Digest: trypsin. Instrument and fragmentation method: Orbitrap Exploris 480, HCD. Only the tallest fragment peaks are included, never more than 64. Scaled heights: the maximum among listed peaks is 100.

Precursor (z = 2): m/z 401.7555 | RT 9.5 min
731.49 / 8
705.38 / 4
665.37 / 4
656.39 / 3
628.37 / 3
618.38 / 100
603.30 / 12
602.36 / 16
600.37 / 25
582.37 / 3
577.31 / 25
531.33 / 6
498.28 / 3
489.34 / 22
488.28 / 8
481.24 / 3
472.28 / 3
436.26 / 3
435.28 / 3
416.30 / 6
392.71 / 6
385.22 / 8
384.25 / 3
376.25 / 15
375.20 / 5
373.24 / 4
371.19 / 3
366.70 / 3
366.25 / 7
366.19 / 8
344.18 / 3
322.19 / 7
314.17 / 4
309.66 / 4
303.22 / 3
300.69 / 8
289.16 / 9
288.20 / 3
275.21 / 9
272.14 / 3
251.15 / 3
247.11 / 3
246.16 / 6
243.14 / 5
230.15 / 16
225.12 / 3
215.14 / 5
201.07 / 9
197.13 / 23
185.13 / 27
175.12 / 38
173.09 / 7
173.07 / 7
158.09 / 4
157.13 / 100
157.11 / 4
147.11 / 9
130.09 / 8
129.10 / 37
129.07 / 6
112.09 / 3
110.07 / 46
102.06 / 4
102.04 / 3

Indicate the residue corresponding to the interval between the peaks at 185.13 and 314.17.
The match is glutamate (E): gap 129.04, residue mass 129.04.

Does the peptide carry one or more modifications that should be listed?
No, there is none to report.

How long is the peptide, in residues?
7 amino acid residues.

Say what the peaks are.
m/z 102.06: immonium E
m/z 129.10: y1-H2O
m/z 130.09: y1-NH3
m/z 147.11: y1
m/z 157.13: a2
m/z 185.13: b2
m/z 197.13: int(LT-H2O)
m/z 215.14: int(LT)
m/z 230.15: int(TK)
m/z 275.21: y2
m/z 300.69: y5-H2O 2+
m/z 314.17: b3
m/z 344.18: int(ELT)
m/z 376.25: y3
m/z 472.28: int(ELTK)
m/z 489.34: y4
m/z 600.37: y5-H2O
m/z 618.38: y5

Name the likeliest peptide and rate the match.
AIELTKK (firm, 99%)

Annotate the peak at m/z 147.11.
The peak at m/z 147.11 is y1: the last residue (K), charge 1+.

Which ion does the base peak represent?
m/z 157.13: a2, the first 2 residues (AI), charge 1+, minus CO.

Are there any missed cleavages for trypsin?
Count: 1. Location: after K6.